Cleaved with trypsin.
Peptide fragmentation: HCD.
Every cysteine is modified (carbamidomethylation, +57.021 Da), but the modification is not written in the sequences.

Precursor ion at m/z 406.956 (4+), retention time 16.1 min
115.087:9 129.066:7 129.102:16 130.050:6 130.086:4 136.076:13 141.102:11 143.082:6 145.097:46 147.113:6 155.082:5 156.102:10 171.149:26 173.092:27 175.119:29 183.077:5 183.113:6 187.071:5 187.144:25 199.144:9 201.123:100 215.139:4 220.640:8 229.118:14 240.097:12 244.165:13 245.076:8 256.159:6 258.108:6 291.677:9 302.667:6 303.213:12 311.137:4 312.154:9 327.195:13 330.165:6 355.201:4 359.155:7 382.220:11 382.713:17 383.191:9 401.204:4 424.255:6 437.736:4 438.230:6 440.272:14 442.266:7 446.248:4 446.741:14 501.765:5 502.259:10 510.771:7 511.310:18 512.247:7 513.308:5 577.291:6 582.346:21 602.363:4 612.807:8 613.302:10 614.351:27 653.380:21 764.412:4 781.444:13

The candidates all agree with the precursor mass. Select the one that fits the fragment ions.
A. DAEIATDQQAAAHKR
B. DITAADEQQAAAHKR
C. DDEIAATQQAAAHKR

B, i.e. DITAADEQQAAAHKR.

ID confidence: 0.99
Peaks accounted for: 175.119 -> y1; 303.213 -> y2; 440.272 -> y3; 220.640 -> y3++; 511.310 -> y4; 256.159 -> y4++; 582.346 -> y5; 291.677 -> y5++; 653.380 -> y6; 327.195 -> y6++; 781.444 -> y7; 577.291 -> y10++; 612.807 -> y11++; 229.118 -> b2; 330.165 -> b3; 401.204 -> b4; 764.412 -> y7-NH3; 382.713 -> y7-NH3++; 446.741 -> y8-NH3++; 510.771 -> y9-H2O++; 312.154 -> b3-H2O; 383.191 -> b4-H2O; 201.123 -> a2; 115.087 -> internal AA-CO; 143.082 -> internal AA; 145.097 -> internal TA-CO; 155.082 -> internal TA-H2O; 173.092 -> internal TA; 187.071 -> internal AD; 187.144 -> internal IT-CO; 215.139 -> internal IT; 240.097 -> internal EQ-H2O; 245.076 -> internal DE; 258.108 -> internal EQ; 359.155 -> internal TAAD